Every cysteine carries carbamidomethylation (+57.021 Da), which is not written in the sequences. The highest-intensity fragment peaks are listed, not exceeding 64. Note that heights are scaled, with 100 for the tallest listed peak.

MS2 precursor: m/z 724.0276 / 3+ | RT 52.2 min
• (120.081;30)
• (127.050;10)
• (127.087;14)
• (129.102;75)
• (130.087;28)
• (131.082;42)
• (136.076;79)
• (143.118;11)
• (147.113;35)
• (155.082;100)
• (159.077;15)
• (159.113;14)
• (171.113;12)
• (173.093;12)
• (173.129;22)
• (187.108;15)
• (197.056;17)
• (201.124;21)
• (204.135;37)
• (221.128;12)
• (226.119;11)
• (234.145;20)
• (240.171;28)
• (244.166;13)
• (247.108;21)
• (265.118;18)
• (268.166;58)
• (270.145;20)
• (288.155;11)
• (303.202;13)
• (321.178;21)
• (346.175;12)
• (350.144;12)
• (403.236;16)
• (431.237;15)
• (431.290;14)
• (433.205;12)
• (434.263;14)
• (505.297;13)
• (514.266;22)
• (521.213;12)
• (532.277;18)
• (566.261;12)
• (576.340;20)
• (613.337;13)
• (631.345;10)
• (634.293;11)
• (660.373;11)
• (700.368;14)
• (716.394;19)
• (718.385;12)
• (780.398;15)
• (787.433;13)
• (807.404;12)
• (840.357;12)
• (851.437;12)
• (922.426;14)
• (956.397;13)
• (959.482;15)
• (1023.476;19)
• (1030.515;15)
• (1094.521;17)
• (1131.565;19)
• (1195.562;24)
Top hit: SAPGIYTVSVTATDM[+15.9949]NDKVGK (99%)
PTMs: oxidation on M15
Mass error: -0.6 ppm
Bond coverage: 11 of 20
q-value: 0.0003
From protein: BNR domain protein (TDE_2709, Q73J67)
Protein's organism: Treponema denticola
Observed mass: 2169.061 Da
Peak assignments: 129.102 y1-H2O, 130.087 y1-NH3, 131.082 a2, 136.076 imm Y, 147.113 y1, 159.077 b2, 187.108 y2-NH3, 204.135 y2, 226.119 APG internal, 268.166 PGI internal, 270.145 TVS-H2O internal, 288.155 TVS internal, 303.202 y3, 431.290 y4, 532.277 PGIYT internal, 631.345 PGIYTV internal, 660.373 y6, 807.404 y7, 922.426 y8, 959.482 y9-CH4SO, 1023.476 y9, 1030.515 y10-CH4SO, 1094.521 y10, 1131.565 y11-CH4SO, 1195.562 y11

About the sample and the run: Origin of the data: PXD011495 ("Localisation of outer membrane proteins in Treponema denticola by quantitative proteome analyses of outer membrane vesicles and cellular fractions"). Origin (species): Treponema denticola ATCC 35405. The sample: strain: ATCC 35405. The proteins underwent trypsin digestion. Spectra from Q Exactive, fragmentation method HCD.